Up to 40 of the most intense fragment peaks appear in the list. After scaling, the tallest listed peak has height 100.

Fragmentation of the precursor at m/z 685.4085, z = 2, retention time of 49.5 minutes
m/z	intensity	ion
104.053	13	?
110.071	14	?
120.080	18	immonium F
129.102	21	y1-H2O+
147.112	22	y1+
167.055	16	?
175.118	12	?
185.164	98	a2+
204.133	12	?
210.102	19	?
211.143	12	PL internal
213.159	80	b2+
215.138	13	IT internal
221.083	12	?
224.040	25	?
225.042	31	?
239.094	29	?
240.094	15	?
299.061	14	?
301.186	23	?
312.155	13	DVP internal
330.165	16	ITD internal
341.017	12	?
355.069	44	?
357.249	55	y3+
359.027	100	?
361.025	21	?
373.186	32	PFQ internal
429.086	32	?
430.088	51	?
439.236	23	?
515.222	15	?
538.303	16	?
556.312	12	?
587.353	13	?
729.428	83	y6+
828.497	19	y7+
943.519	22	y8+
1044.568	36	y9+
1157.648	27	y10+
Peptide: LVITDVPFQPLK (0.99)
Modified residues: none
Theoretical neutral mass: 1368.8017 Da
Error: +0.6 ppm
Intensity explained: 50%

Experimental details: The enzyme used for digestion was trypsin. The measurements were made on Q Exactive HF.